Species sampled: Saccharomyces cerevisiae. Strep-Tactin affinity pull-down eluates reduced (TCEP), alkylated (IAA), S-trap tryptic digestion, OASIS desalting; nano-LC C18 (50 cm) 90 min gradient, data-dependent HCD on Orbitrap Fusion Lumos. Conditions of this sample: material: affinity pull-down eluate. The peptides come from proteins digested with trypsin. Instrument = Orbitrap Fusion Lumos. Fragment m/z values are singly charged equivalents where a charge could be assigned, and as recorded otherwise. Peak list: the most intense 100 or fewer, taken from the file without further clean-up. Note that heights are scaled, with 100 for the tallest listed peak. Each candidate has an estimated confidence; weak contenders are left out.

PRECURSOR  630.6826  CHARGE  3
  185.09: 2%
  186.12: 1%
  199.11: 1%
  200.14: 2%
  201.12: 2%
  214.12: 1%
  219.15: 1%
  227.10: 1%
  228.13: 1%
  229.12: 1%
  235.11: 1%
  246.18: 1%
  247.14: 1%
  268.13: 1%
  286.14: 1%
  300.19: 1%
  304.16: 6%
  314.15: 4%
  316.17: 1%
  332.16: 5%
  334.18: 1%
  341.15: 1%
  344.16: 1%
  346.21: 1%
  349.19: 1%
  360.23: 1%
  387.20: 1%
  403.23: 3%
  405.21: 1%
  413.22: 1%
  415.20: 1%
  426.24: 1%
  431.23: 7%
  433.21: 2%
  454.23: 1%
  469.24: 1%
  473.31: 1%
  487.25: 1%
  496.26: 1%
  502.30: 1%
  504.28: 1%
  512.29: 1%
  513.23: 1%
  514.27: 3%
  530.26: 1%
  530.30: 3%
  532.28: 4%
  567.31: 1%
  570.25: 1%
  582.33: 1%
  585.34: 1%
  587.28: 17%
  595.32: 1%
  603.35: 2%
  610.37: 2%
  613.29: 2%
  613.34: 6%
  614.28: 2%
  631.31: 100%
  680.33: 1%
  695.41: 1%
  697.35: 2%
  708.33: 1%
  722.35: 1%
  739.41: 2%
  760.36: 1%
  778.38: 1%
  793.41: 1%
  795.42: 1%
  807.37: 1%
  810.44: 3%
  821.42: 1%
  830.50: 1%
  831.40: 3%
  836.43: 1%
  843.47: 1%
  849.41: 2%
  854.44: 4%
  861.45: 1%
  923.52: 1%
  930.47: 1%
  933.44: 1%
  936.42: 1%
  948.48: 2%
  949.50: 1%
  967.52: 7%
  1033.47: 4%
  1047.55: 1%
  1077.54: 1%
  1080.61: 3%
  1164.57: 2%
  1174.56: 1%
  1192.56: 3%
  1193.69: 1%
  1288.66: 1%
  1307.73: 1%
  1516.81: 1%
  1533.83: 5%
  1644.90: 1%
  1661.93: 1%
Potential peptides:
1. DLKPENLLLDEHLNVK, 99%
Modified residues: none | Theoretical neutral mass: 1889.0258 Da | Mass error: +0.1 ppm | Matched intensity: 16% | Cleavages seen: 12 of 15 | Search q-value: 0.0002 | Stretches of unproven order: D1-L2, P4-E5, V15-K16
Assigned peaks:
mz,ion
967.52,y8
1533.83,y13
854.44,y7
810.44,b7
1080.61,y9
697.35,b6
201.12,a2
739.41,y6
610.37,y5
1661.93,y14
454.23,int(PENL)
341.15,int(PEN)
567.31,b10-18(2+)
923.52,b8
1307.73,y11
473.31,y4
360.23,y3
469.24,int(KPEN)
793.41,b7-17
1516.81,y13-17
1193.69,y10
680.33,b6-17
246.18,y2
1644.90,y14-17
229.12,b2
836.43,y7-18